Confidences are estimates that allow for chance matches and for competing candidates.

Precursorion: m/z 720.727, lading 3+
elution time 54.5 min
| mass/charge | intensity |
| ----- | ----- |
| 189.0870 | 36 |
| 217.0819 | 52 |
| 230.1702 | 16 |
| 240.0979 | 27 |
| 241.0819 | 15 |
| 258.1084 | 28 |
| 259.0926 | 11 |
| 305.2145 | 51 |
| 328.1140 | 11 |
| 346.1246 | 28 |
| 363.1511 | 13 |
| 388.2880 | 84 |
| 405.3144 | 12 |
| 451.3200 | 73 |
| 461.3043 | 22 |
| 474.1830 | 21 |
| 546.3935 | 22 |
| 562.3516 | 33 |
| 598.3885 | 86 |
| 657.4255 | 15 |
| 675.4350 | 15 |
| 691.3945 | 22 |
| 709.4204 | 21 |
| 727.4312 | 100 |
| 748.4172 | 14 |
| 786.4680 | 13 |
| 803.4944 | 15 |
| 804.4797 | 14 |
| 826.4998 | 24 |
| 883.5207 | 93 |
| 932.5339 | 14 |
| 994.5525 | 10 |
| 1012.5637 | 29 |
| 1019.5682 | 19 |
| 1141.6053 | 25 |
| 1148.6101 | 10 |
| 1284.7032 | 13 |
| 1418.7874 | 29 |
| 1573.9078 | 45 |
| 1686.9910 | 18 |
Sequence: SEEQLK(tmtpro)EEGVEFK(tmtpro)
Chance of being right: 99%
Intensity explained: 82%
Cleavages seen: 11 of 12
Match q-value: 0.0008
Taxon: Rattus norvegicus
Observed mass: 2159.159 Da
Matched peaks:
727.4312	y(3)
883.5207	y(5)
598.3885	y(2)
451.3200	y(1)
217.0819	b(2)
305.2145	whole tag
1573.9078	y(8)
189.0870	a(2)
562.3516	int. K(tmtpro)E
1012.5637	y(6)
258.1084	int. EQ
346.1246	b(3)
240.0979	int. EQ-H2O
1141.6053	y(7)
826.4998	y(4)
691.3945	int. K(tmtpro)EE
546.3935	int. LK(tmtpro)
474.1830	b(4)
709.4204	y(3)-H2O
1019.5682	b(6)
1686.9910	y(9)
675.4350	int. LK(tmtpro)E
803.4944	int. EQLK(tmtpro)
241.0819	int. EE-H2O
657.4255	int. LK(tmtpro)E-H2O
748.4172	int. K(tmtpro)EEG
804.4797	int. LK(tmtpro)EE
259.0926	int. EE
328.1140	b(3)-H2O
994.5525	y(6)-H2O
1148.6101	b(7)

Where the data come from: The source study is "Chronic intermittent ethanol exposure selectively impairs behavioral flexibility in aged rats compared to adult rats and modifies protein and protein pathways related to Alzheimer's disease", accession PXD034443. Sample source (organism): Rattus norvegicus. Sample details: material: hippocampus; time: young adult (8 weeks old at start); tmt mix: ethanol gavage and water gavage rats; fraction: 11. Proteolysis: trypsin. Tandem mass spectra were obtained on Q Exactive HF.